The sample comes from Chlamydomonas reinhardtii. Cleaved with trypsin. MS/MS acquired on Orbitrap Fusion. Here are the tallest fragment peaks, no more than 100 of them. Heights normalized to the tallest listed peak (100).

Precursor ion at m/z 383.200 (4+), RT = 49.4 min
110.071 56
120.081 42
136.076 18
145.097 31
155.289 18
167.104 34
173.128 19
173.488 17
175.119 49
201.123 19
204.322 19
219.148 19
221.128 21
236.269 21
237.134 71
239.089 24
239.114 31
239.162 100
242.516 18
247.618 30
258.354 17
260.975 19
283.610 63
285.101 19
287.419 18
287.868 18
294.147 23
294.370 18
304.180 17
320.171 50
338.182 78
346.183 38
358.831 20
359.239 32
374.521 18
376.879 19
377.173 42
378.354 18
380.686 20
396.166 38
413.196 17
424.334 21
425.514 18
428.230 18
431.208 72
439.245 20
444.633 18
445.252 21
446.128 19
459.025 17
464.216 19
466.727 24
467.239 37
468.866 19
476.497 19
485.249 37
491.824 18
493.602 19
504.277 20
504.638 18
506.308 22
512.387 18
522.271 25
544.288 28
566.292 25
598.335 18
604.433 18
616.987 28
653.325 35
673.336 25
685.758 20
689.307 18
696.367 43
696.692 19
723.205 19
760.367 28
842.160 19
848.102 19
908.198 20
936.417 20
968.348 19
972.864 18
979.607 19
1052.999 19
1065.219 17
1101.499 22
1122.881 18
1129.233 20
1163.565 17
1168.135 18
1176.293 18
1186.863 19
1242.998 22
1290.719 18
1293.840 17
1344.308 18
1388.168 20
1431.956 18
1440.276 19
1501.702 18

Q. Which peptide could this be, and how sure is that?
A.
- VHTFIATSEIHM[Oxidation]K 99%

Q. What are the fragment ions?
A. b3 (338.182), y3 (431.208), b2 (237.134), immonium H (110.071), b3-H2O (320.171), y6-CH4SO (696.367), immonium F (120.081), b4 (485.249), b4-H2O (467.239), y4 (544.288), y6 (760.367), y5 (673.336), y8^2+ (466.727), y2 (294.147), y6^2+ (380.686), b5 (598.335), y3-H2O (413.196)

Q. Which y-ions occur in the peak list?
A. y2, y3, y4, y5, y6 and y8.

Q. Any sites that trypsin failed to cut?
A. Missed cleavages: none.

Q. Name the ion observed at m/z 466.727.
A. The ion at m/z 466.727 is y8^2+, corresponding to the last 8 residues (ATSEIHMK), charge 2+.

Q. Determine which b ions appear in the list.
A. b2, b3, b4 and b5.